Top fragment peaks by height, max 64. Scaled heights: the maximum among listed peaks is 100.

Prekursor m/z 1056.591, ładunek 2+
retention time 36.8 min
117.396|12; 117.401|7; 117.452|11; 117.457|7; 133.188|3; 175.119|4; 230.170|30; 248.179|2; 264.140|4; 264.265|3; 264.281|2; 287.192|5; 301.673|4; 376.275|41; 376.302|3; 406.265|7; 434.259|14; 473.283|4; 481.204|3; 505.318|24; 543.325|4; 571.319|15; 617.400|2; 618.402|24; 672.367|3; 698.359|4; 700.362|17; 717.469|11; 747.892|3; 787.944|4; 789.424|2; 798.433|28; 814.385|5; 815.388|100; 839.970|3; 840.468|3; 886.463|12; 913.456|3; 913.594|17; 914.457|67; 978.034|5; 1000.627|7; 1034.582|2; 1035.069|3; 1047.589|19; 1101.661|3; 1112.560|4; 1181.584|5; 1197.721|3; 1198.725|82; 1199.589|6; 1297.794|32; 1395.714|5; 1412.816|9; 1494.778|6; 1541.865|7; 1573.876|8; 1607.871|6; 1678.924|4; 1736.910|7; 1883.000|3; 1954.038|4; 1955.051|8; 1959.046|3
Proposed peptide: [+229.1629]-GFHEDVPTSPVVIEK[+229.1629]
Probability correct: 99%
Alternatives: none close
Mods: a TMT 6/10/11-plex tag on the N-terminus and a TMT 6/10/11-plex tag on K15 | Formula: C91[13C]8H156N20[15N]2O28 | Calculated monoisotopic mass: 2111.1669 Da | Bonds covered: 13 of 14 | Protein: Peptidyl-prolyl cis-trans isomerase (DQK91_13700, A0A6P1ZFC3) | Location: 145-159 | Taxon: Oceanidesulfovibrio marinus | Precursor neutral mass: 2111.167 Da | Residues whose order the peaks leave open: P10-V11
Fragment annotation:
117.396|12 = ?; 117.401|7 = ?; 117.452|11 = ?; 117.457|7 = ?; 133.188|3 = ?; 175.119|4 = ?; 230.170|30 = whole tag; 248.179|2 = ?; 264.140|4 = ?; 264.265|3 = ?; 264.281|2 = ?; 287.192|5 = b1; 301.673|4 = ?; 376.275|41 = y1; 376.302|3 = ?; 406.265|7 = a2; 434.259|14 = b2; 473.283|4 = ?; 481.204|3 = HEDV internal; 505.318|24 = y2; 543.325|4 = a3; 571.319|15 = b3; 617.400|2 = ?; 618.402|24 = y3; 672.367|3 = a4; 698.359|4 = b11++; 700.362|17 = b4; 717.469|11 = y4; 747.892|3 = b12++; 787.944|4 = ?; 789.424|2 = ?; 798.433|28 = ?; 814.385|5 = ?; 815.388|100 = b5; 839.970|3 = y13++; 840.468|3 = y13++ isotope; 886.463|12 = a6; 913.456|3 = ?; 913.594|17 = y6; 914.457|67 = b6; 978.034|5 = ?; 1000.627|7 = y7; 1034.582|2 = ?; 1035.069|3 = ?; 1047.589|19 = parent-H2O++; 1101.661|3 = y8; 1112.560|4 = b8; 1181.584|5 = b9-H2O; 1197.721|3 = ?; 1198.725|82 = y9; 1199.589|6 = b9; 1297.794|32 = y10; 1395.714|5 = b11; 1412.816|9 = y11; 1494.778|6 = b12; 1541.865|7 = y12; 1573.876|8 = ?; 1607.871|6 = b13; 1678.924|4 = y13; 1736.910|7 = b14; 1883.000|3 = ?; 1954.038|4 = ?; 1955.051|8 = ?; 1959.046|3 = ?

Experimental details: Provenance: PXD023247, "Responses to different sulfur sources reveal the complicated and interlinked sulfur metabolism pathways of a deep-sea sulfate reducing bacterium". This one is from Oceanidesulfovibrio marinus. The sample: run type: fraction series; strain: CS1; material: cells. The protease here was trypsin. Mass spectrometer Q Exactive Plus, fragmentation HCD.